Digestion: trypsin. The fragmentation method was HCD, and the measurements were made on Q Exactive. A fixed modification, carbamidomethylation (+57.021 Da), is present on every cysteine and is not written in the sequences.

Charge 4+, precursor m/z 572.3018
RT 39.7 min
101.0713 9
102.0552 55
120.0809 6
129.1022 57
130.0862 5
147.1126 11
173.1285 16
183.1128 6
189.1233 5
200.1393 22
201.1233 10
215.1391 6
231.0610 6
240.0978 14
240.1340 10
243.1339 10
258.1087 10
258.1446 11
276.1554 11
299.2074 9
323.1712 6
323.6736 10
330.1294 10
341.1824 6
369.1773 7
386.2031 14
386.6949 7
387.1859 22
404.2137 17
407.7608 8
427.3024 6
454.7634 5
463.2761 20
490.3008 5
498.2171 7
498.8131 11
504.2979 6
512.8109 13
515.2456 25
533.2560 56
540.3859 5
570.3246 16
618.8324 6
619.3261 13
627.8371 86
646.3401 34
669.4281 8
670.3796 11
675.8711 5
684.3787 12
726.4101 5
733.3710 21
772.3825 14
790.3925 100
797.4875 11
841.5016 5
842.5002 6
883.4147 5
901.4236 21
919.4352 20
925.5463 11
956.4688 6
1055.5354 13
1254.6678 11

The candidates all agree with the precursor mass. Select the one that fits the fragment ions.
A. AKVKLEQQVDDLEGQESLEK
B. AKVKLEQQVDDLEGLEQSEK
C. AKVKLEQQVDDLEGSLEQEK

C, that is, AKVKLEQQVDDLEGSLEQEK. Looking at matched b and y ions, we get 18 for A, 18 for B and 22 for C.

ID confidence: 99%
Peak identities: {"101.0713": "imm. Q", "102.0552": "imm. E", "129.1022": "y1-H2O", "130.0862": "y1-NH3", "147.1126": "y1", "173.1285": "SL-CO internal", "183.1128": "b2-NH3", "200.1393": "b2", "201.1233": "SL internal", "215.1391": "LE-CO internal", "231.0610": "DD internal", "240.0978": "EQ-H2O internal", "243.1339": "LE internal", "258.1087": "EQ internal", "258.1446": "y2-H2O", "276.1554": "y2", "299.2074": "b3", "323.6736": "y5²⁺", "330.1294": "VDD internal", "386.2031": "y3-H2O", "386.6949": "y7-H2O²⁺", "387.1859": "y3-NH3", "404.2137": "y3", "427.3024": "b4", "454.7634": "b8-NH3²⁺", "463.2761": "b8²⁺", "504.2979": "b9-NH3²⁺", "512.8109": "b9²⁺", "515.2456": "y4-H2O", "533.2560": "y4", "540.3859": "b5", "570.3246": "b10²⁺", "618.8324": "b11-H2O²⁺", "619.3261": "b11-NH3²⁺", "627.8371": "b11²⁺", "646.3401": "y5", "669.4281": "b6", "675.8711": "b12-NH3²⁺", "684.3787": "b12²⁺", "733.3710": "y6", "772.3825": "y7-H2O", "790.3925": "y7", "797.4875": "b7", "901.4236": "y8-H2O", "919.4352": "y8", "925.5463": "b8", "1254.6678": "b11"}